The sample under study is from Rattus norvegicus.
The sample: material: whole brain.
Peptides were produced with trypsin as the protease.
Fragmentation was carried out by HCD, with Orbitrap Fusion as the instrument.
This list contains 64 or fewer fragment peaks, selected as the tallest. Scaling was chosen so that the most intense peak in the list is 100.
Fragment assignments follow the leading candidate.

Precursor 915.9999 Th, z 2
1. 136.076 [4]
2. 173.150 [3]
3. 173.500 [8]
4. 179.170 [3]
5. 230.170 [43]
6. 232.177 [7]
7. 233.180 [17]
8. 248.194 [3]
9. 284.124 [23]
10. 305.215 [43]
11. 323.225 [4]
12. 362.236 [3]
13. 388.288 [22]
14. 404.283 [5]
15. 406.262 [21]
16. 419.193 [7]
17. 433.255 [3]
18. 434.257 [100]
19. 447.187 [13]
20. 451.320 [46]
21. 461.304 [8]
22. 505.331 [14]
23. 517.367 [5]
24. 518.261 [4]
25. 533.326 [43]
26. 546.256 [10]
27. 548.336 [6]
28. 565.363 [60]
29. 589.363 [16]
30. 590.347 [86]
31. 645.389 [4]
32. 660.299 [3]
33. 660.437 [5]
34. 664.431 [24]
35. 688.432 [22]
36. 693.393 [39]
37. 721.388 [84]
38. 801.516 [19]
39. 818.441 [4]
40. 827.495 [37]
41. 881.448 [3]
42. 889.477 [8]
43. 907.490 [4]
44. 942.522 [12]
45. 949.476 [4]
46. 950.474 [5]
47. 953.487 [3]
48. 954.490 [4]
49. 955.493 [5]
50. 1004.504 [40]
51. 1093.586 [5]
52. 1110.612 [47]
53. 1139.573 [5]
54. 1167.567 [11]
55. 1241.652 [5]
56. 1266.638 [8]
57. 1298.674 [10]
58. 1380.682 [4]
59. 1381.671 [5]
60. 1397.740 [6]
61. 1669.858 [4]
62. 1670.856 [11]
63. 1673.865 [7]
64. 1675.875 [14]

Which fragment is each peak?
451.320: y1 +K[TMTpro]; 565.363: y2 +N; 664.431: y3 +V; 827.495: y4 +Y; 942.522: y5 +D; 1110.612: y7 +PA; 1241.652: y8 +M; 1298.674: y9 +G; 1397.740: y10 +V; 434.257: b1 +[TMTpro]-E; 533.326: b2 +V; 590.347: b3 +G; 721.388: b4 +M; 818.441: b5 +P; 889.477: b6 +A; 1004.504: b7 +D; 1167.567: b8 +Y; 1266.638: b9 +V; 1380.682: b10 +N; 548.336: y2-17; 1093.586: y7-17; 406.262: a1; 505.331: a2; 693.393: a4; 1139.573: a8; 907.490: parent-17(2+); 284.124: int(PAD); 447.187: int(PADY); 546.256: int(PADYV); 660.299: int(PADYVN); 136.076: Y immonium; 305.215: intact tag

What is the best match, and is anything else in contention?
1) [TMTpro]-EVGMPADYVNK[TMTpro] (99%)

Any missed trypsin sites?
No missed cleavages.

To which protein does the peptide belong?
Cullin-5 (Cul5, Q9JJ31), residues 482 to 492.